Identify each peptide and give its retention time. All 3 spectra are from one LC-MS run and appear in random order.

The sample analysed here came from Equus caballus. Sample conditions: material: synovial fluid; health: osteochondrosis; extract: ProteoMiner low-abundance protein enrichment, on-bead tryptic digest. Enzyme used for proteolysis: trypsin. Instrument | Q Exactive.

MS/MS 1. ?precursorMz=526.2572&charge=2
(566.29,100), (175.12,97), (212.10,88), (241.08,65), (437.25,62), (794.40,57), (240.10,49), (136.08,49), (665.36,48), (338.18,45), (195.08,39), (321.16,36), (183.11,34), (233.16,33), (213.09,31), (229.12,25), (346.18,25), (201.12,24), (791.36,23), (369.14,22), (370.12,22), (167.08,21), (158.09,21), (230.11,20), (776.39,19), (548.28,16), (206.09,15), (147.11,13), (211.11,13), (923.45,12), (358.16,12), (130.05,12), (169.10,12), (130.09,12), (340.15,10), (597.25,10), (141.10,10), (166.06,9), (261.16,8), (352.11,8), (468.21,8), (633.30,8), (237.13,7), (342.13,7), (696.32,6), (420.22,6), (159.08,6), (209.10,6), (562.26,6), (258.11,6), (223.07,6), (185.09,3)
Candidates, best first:
  QEEVEVYR (very high)
Annotation:
y_4: 566.29
y_1: 175.12
b_2-NH3: 241.08
y_3: 437.25
y_6: 794.40
b_2-H2O: 240.10
imm(Y): 136.08
y_5: 665.36
y_2: 338.18
y_2-NH3: 321.16
int(EV): 229.12
int(EV-CO): 201.12
b_3-H2O: 369.14
b_3-NH3: 370.12
y_1-NH3: 158.09
a_2: 230.11
y_6-H2O: 776.39
y_4-H2O: 548.28
int(EV-H2O): 211.11
y_7: 923.45
int(EEV): 358.16
int(EEV-H2O): 340.15
b_5-H2O: 597.25
b_4-H2O: 468.21
b_6-H2O: 696.32
y_3-NH3: 420.22
b_2: 258.11
RT: 24.8 min

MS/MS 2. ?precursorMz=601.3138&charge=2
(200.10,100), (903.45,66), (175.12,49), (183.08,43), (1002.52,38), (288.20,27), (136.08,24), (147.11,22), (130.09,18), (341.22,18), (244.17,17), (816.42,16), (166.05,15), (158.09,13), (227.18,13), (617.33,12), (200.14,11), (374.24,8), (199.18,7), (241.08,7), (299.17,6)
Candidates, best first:
  AQVSAQAEQ(deam)LR (high)
Annotation:
b_2: 200.10
y_8: 903.45
y_1: 175.12
b_2-NH3: 183.08
y_9: 1002.52
y_2: 288.20
y_7: 816.42
y_1-NH3: 158.09
y_5: 617.33
b_3: 299.17
RT: 24.4 min

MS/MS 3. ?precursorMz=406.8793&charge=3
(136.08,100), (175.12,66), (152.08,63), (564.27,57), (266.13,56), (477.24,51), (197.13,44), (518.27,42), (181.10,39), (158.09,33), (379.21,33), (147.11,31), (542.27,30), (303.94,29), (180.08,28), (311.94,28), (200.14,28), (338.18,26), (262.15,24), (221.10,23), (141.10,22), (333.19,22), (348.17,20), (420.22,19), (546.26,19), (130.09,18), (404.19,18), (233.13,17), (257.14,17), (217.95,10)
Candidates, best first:
  AGHIYISGSASR (very high)
Annotation:
imm(Y): 136.08
y_1: 175.12
y_6: 564.27
b_3: 266.13
y_5: 477.24
y_1-NH3: 158.09
b_4: 379.21
b_5: 542.27
y_2: 262.15
y_3: 333.19
y_4: 420.22
y_6-H2O: 546.26
RT: 19.6 min